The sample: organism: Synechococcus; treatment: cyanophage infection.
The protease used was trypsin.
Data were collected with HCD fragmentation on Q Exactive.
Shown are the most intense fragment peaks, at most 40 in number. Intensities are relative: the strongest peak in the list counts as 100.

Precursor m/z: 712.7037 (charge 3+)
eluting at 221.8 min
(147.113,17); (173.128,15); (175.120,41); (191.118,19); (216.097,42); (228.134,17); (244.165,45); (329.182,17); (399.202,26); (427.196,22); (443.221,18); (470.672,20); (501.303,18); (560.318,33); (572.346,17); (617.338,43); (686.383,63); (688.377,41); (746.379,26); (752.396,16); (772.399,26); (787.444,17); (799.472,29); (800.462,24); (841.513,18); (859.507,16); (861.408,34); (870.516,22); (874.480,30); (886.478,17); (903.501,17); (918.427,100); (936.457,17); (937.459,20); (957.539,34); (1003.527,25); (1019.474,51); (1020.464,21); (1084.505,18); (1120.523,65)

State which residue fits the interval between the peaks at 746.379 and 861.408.
The interval measures 115.029 and matches aspartate (D), residue mass 115.027.

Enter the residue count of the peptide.
19 residues long.

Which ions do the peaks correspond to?
m/z 175.120: y1+
m/z 617.338: y5+
m/z 746.379: y6+
m/z 861.408: y7+
m/z 918.427: y8+
m/z 1019.474: y9+
m/z 1120.523: y10+
m/z 216.097: b2+
m/z 329.182: b3+
m/z 443.221: b4+
m/z 903.501: b8+
m/z 772.399: b7-H2O+
m/z 886.478: b8-NH3+
m/z 228.134: internal-NL

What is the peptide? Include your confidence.
TNLNFLSLITTGDESQNIR [firm, 99%]

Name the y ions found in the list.
y1, y5, y6, y7, y8, y9 and y10.